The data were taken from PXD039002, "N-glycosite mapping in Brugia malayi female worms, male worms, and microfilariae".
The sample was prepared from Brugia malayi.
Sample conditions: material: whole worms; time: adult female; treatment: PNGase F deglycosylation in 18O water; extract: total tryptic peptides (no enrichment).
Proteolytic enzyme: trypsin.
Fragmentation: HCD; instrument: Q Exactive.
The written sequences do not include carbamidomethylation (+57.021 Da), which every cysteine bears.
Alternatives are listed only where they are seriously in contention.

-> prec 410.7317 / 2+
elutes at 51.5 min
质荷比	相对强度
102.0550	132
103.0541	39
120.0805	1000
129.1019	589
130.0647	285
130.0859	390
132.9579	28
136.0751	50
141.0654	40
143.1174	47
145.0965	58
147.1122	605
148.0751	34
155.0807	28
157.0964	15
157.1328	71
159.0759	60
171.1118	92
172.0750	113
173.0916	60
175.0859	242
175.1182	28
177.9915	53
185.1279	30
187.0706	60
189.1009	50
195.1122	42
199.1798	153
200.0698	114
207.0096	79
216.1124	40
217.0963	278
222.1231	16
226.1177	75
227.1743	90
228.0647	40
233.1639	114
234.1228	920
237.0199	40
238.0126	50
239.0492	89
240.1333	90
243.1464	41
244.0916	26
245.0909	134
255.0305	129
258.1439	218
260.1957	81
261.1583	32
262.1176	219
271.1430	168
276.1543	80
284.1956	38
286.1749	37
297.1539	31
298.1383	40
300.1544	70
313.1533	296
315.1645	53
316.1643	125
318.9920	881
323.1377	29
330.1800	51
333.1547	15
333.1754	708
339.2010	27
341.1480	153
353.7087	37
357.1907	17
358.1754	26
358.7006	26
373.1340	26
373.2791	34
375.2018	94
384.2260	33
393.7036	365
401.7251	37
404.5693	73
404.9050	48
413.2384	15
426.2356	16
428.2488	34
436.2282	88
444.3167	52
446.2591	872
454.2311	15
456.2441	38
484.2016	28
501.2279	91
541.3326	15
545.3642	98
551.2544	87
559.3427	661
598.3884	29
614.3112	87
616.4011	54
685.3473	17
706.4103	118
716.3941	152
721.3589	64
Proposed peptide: NFILGEK
Confidence in the match: 0.98
Formula: C38H61N9O11 | Calculated mass: 819.4491 Da | Error: -0.3 ppm | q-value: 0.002 | Measured neutral mass: 819.449 Da | Residues whose order the peaks leave open: none
Ion assignments:
102.0550 → Imm-E
120.0805 → Imm-F
129.1019 → y1-H2O
130.0859 → y1-NH3
143.1174 → int(LG-CO)
147.1122 → y1
159.0759 → int(GE-CO)
171.1118 → int(LG)
187.0706 → int(GE)
199.1798 → int(IL-CO)
227.1743 → int(IL)
233.1639 → int(FI-CO)
234.1228 → a2
245.0909 → b2-NH3
258.1439 → y2-H2O
261.1583 → int(FI)
262.1176 → b2
276.1543 → y2
284.1956 → int(ILG)
300.1544 → int(LGE)
315.1645 → y3-H2O
333.1754 → y3
353.7087 → y6++
357.1907 → b3-H2O
358.1754 → b3-NH3
375.2018 → b3
401.7251 → precursor-H2O++
413.2384 → int(ILGE)
428.2488 → y4-H2O
446.2591 → y4
541.3326 → y5-H2O
559.3427 → y5
706.4103 → y6